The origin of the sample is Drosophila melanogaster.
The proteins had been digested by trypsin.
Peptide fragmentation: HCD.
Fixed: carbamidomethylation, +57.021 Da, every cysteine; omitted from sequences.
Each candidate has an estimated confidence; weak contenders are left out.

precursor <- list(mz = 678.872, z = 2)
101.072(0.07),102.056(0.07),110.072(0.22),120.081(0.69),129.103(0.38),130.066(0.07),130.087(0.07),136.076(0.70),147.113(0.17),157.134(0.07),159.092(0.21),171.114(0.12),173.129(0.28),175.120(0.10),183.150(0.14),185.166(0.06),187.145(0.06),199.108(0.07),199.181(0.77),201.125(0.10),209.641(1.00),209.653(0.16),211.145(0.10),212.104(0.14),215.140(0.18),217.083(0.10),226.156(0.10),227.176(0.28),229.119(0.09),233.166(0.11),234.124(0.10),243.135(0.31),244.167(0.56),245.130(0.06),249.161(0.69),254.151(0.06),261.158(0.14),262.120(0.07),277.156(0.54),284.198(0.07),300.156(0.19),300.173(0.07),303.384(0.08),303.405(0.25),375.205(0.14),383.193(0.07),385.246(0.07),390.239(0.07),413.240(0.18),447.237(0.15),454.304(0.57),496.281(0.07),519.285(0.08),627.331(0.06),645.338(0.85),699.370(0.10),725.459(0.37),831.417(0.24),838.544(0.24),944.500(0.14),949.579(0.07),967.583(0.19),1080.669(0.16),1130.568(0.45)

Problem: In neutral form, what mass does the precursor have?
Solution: The neutral mass is 1355.729 Da, from (m/z − 1.00728) × 2.

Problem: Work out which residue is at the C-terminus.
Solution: Lysine, K.

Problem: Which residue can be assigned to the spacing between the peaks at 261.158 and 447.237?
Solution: Between the peaks lies a gap of 186.079, matching tryptophan (W), for which the residue mass is 186.079.

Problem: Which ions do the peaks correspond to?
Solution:
645.338	y6
199.181	a2
1130.568	y10
129.103	y1-H2O
227.176	b2
831.417	y7
159.092	imm W
300.156	internal LGE
413.240	b4
147.113	y1
447.237	y4
261.158	y3
944.500	y8
130.087	y1-NH3
385.246	a4
102.056	imm E
284.198	b3
627.331	y6-H2O

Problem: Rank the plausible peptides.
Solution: ILGELWPTWGGK
Estimated confidence: near certain, 99%
Not ruled out: none
Probable second peptide in the scan: YLIEIGTIPLPK/2 at m/z 678.91, with y2 244.167, b2 277.156, b3 390.239, y4 454.304, b4 519.285, y7 725.459, y8 838.544, y9 967.583, y10 1080.669